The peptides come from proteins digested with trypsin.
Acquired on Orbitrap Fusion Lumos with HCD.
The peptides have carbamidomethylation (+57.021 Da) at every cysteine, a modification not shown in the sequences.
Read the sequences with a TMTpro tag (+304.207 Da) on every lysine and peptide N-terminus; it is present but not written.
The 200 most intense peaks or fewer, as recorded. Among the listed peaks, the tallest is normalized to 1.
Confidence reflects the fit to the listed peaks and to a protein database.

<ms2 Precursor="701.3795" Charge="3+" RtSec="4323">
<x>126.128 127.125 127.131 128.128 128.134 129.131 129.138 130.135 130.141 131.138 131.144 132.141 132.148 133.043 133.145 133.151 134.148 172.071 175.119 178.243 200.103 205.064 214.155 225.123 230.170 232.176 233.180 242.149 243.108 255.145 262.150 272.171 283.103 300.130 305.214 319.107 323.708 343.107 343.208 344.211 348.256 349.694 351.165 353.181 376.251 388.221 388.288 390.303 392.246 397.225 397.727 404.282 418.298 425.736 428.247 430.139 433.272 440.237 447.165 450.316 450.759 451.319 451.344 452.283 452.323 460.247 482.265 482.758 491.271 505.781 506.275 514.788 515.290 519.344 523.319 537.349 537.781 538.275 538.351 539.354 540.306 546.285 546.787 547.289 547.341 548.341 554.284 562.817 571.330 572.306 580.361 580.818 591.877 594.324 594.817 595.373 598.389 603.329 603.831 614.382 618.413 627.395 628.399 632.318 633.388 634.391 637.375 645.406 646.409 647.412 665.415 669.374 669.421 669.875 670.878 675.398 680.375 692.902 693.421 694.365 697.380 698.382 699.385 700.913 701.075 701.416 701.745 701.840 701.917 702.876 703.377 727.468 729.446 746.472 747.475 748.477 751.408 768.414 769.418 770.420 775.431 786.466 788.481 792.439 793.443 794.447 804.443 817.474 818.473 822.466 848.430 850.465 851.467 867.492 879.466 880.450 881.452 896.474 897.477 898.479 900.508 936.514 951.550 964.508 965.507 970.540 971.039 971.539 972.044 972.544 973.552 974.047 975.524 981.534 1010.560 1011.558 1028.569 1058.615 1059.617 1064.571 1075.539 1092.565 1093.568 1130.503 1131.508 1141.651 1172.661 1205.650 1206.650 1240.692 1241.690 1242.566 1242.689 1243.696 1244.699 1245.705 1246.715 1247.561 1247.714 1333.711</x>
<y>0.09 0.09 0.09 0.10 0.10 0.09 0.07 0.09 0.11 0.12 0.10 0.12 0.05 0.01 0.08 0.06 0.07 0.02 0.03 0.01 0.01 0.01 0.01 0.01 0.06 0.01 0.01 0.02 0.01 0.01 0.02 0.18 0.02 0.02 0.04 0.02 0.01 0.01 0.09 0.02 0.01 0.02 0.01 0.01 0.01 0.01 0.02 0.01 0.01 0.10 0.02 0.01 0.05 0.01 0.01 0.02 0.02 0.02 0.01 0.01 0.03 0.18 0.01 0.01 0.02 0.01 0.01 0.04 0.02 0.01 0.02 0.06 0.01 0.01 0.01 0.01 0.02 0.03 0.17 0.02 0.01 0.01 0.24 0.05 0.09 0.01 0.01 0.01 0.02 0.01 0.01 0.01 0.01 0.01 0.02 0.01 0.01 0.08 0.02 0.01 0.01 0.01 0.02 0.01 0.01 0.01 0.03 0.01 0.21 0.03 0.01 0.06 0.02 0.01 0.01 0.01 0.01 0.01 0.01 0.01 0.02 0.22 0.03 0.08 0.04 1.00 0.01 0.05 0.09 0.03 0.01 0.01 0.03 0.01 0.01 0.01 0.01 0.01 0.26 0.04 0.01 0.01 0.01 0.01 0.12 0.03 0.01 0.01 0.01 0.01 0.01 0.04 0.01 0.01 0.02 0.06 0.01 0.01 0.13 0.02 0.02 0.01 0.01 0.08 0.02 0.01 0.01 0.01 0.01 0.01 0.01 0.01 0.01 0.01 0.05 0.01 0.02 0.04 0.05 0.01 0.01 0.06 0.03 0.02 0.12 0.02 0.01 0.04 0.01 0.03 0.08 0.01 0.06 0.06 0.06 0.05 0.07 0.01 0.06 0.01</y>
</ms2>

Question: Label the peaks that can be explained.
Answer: 126.128 reporter, 127.125 reporter, 127.131 reporter, 128.128 reporter, 128.134 reporter, 129.131 reporter, 129.138 reporter, 130.135 reporter, 130.141 reporter, 131.138 reporter, 131.144 reporter, 132.141 reporter, 132.148 reporter, 133.043 imm(C(cam)), 133.145 reporter, 133.151 reporter, 134.148 reporter, 172.071 internal GN, 200.103 internal QA, 205.064 internal M[Oxidation]G, 214.155 internal QL-CO, 242.149 internal QL, 243.108 internal NQ, 300.130 internal GNQ, 305.214 cleaved tag, 319.107 internal M[Oxidation]GN, 349.694 y3++, 390.303 a1+, 418.298 b1+, 440.237 y5-H2O++, 447.165 internal M[Oxidation]GNQ, 451.319 y1+, 452.323 y1+ isotope, 505.781 y6++, 519.344 a2+, 538.351 y2+, 539.354 y2+ isotope, 547.341 b2+, 548.341 b2+ isotope, 618.413 a3+, 628.399 b3-H2O+, 646.409 b3+, 647.412 b3+ isotope, 680.375 y3-H2O+, 698.382 y3+, 699.385 y3+ isotope, 729.446 b4-CH4SO+, 751.408 y4-H2O+, 769.418 y4+, 770.420 y4+ isotope, 775.431 b4-H2O+, 786.466 b5-CH4SO+, 793.443 b4+, 794.447 b4+ isotope, 822.466 a5+, 850.465 b5+, 851.467 b5+ isotope, 879.466 y5-H2O+, 880.450 y5-NH3+, 881.452 y5-NH3+ isotope, 897.477 y5+, 898.479 y5+ isotope, 900.508 b6-CH4SO+, 936.514 a6+, 964.508 b6+, 965.507 b6+ isotope, 1010.560 y6+, 1011.558 y6+ isotope, 1028.569 b7-CH4SO+, 1064.571 a7+, 1075.539 b7-NH3+, 1092.565 b7+, 1093.568 b7+ isotope, 1141.651 b8-CH4SO+, 1205.650 b8+, 1206.650 b8+ isotope, 1333.711 b9+

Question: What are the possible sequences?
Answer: LEVM[Oxidation]GNQLQACSK
Match probability: 99%

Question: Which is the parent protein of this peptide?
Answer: Sarcolemmal membrane-associated protein (SLMAP, Q14BN4), residues 217 to 229.

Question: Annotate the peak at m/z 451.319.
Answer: The peak at m/z 451.319 comes from y1+, that is, the last residue (K), charge 1+.

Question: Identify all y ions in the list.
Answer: y1, y2, y3, y4, y5 and y6.